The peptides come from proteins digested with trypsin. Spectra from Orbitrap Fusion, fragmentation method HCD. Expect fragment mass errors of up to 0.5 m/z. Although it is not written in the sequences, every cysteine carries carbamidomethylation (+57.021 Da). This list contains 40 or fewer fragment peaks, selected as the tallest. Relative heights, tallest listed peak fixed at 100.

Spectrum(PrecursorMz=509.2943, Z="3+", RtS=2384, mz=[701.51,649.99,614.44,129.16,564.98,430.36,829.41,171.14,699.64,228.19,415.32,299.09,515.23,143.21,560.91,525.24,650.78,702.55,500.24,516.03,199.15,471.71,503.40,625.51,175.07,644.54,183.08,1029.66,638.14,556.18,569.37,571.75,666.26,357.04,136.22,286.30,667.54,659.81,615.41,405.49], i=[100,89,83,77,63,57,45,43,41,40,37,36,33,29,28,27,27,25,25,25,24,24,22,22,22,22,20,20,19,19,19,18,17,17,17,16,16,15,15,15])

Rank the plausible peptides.
1. GAVAVVSLKGGSPVER, 0.99

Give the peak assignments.
129.16,b2
175.07,y1
228.19,b3
299.09,b4
415.32,y8²⁺
471.71,y9²⁺
500.24,y4
503.40,precursor-H2O³⁺
515.23,y10²⁺
564.98,y11²⁺
569.37,y5-H2O
614.44,y12²⁺
649.99,y13²⁺
667.54,b15-H2O²⁺
699.64,y14²⁺
701.51,y7
702.55,y7 iso1
829.41,y8
1029.66,y10